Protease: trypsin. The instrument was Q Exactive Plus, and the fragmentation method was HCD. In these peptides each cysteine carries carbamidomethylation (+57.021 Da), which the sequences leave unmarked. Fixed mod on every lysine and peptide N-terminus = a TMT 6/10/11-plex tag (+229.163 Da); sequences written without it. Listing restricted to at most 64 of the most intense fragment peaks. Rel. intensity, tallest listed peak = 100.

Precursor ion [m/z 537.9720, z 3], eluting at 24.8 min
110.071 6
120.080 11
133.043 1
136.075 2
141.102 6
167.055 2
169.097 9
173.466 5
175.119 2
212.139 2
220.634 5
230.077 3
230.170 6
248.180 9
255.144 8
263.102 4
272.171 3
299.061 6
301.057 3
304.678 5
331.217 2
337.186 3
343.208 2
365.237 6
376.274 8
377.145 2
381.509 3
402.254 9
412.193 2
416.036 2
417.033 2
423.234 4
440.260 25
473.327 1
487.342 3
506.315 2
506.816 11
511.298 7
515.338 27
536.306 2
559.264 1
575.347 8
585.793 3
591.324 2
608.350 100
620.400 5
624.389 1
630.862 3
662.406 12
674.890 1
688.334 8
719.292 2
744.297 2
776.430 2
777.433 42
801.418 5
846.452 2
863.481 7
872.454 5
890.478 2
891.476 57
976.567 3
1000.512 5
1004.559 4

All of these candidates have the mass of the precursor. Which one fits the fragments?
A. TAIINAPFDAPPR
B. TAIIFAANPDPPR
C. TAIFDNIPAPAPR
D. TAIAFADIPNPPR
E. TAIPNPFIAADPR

Answer C: TAIFDNIPAPAPR. How many b and y ions does each candidate match? 7 for A, 5 for B, 15 for C, 5 for D and 6 for E.

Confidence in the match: 0.99
Annotated peaks: imm F at 120.080; int(PA-CO) at 141.102; int(PA) at 169.097; y_1 at 175.119; y_4 2+ at 220.634; int(DN) at 230.077; whole tag at 230.170; y_2-NH3 at 255.144; int(FD) at 263.102; y_2 at 272.171; y_6 2+ at 304.678; b_1 at 331.217; int(PAPA) at 337.186; y_3 at 343.208; int(FDN) at 377.145; b_2 at 402.254; y_4-NH3 at 423.234; y_4 at 440.260; a_3 at 487.342; y_5 at 511.298; b_3 at 515.338; y_6-NH3 at 591.324; y_6 at 608.350; b_4 at 662.406; b_5 at 777.433; a_6 at 863.481; b_6 at 891.476; a_7 at 976.567; b_7 at 1004.559